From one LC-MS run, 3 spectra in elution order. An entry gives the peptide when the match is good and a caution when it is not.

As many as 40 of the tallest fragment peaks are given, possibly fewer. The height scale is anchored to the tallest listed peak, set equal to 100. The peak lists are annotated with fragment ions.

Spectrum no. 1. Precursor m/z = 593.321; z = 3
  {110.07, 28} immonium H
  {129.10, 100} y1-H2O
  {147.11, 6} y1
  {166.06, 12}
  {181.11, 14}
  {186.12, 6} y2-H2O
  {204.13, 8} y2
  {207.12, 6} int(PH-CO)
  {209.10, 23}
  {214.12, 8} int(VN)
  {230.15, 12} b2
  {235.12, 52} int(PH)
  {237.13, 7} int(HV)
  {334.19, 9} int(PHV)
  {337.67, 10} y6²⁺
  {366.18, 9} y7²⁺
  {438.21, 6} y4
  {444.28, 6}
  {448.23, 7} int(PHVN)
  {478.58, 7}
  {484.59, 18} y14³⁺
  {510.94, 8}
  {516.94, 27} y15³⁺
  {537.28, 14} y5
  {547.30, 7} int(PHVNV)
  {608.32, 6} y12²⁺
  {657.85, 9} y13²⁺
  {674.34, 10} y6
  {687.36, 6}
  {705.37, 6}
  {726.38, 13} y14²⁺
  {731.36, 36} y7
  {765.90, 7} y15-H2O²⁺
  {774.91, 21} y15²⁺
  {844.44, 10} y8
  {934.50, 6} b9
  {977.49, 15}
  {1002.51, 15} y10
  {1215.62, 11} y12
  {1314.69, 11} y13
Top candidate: TKPHVNVGTIGHVD[Dehydrated]HGK
Estimated confidence: highly likely
Other contenders: none
Calculated monoisotopic mass: 1776.9383 Da | Cleavages seen: 12 of 16

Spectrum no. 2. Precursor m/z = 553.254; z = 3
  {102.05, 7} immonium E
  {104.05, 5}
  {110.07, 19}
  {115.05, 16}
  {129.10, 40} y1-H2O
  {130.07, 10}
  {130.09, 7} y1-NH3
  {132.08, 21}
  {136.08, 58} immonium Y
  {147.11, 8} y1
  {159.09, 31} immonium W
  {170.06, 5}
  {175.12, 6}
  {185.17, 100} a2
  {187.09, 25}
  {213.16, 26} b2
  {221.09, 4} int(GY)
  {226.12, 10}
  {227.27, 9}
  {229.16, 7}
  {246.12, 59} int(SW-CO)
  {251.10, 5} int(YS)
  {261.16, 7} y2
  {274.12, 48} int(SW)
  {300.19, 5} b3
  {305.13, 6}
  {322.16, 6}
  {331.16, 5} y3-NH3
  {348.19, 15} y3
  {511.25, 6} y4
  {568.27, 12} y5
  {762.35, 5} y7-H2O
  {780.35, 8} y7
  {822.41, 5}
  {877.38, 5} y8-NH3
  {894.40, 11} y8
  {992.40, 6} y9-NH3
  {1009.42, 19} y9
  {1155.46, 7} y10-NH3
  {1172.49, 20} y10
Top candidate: LVSWYDNET[Dehydrated]GYSNK
Estimated confidence: about even
Other contenders: LVSWYDNE[Dehydrated]TGYSNK (less likely)

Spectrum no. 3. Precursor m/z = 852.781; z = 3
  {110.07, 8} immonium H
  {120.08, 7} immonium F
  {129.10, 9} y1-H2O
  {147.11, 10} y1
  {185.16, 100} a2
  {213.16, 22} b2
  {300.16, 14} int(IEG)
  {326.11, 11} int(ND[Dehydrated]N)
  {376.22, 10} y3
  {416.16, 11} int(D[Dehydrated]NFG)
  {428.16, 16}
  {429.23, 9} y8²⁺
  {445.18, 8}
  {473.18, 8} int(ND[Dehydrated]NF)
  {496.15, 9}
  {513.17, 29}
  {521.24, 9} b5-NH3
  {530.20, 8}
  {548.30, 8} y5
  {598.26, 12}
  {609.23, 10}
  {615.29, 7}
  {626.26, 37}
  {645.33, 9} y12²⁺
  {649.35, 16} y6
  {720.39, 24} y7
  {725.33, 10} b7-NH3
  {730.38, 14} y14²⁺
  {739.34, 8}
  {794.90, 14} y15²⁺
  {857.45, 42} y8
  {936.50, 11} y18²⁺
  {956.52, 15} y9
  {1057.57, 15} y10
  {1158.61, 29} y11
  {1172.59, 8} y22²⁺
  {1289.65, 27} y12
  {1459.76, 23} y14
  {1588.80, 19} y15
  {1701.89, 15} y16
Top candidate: VIND[Dehydrated]NFGIIEGLMTTVHATTATQK
Estimated confidence: highly likely
Other contenders: none
Calculated monoisotopic mass: 2555.3054 Da | Cleavages seen: 15 of 23

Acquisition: Proteins were subjected to digestion with trypsin. Frag. method: HCD.